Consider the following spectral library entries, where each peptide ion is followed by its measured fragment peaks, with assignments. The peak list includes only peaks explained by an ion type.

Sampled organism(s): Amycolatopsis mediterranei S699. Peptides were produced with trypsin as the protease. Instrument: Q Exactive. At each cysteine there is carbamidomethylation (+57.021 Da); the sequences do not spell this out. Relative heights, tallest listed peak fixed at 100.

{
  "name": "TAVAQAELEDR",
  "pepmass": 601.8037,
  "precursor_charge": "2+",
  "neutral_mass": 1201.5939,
  "mass": [84.045,86.097,101.071,143.118,145.097,155.081,171.113,173.092,175.119,200.103,272.159,290.145,299.172,419.186,421.702,532.273,661.316,732.352,843.386,860.413,931.448,1030.511],
  "intensity": [9.5,57.6,18.6,17.4,50.6,9.6,17.8,100.0,53.8,10.1,33.9,10.7,7.9,5.4,10.0,16.9,24.5,69.6,13.9,44.6,89.1,29.1],
  "ann": ["imm E-H2O","imm L/I","imm Q","internal AV-CO","a2+","b2-H2O+","internal AV","b2+","y1+","internal AQ","b3+","y2+","internal VAQ","y3+","y7-H2O++","y4+","y5+","y6+","y7-NH3+","y7+","y8+","y9+"]
}
Probability correct: 0.99

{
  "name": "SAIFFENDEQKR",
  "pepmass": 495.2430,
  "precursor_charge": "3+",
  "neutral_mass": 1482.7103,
  "mass": [120.081,131.081,157.134,159.076,175.119,185.128,233.165,249.123,261.159,267.149,272.160,277.118,295.144,450.712,451.212,533.252,560.314,606.788,675.343,772.361,789.383,901.402,918.425,919.430,1065.500],
  "intensity": [100.0,52.4,20.3,29.0,34.1,17.2,22.5,12.6,10.3,36.4,9.3,10.4,12.4,8.7,9.8,20.8,13.6,12.8,12.1,8.9,26.2,8.9,30.7,33.6,13.2],
  "ann": ["imm F","a2+","internal AI-CO","b2+","y1+","internal AI","internal IF-CO","internal FE-CO","internal IF","internal FF-CO","b3+","internal FE","internal FF","y7-H2O++","y7-H2O++ isotope","y8++","y4+","y9++","y5+","y6-NH3+","y6+","y7-NH3+","y7+","y7+ isotope","y8+"]
}
Probability correct: 0.99

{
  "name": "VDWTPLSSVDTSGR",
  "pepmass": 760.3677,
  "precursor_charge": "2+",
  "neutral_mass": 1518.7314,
  "mass": [159.091,173.128,183.149,201.123,211.143,215.103,260.139,288.133,302.111,401.178,420.217,502.226,509.763,560.288,721.344,808.378,921.451,1018.513,1119.547],
  "intensity": [37.2,7.7,4.5,2.7,4.1,7.5,7.2,9.3,2.8,13.2,9.1,11.0,13.4,2.5,9.5,22.6,3.3,100.0,9.5],
  "ann": ["imm W","internal LS-CO","internal PL-CO","internal LS","internal PL","b2+","internal WT-CO","internal WT","internal DW","b3+","y4+","b4+","y10++","y11++","y7+","y8+","y9+","y10+","y11+"]
}
Probability correct: 0.90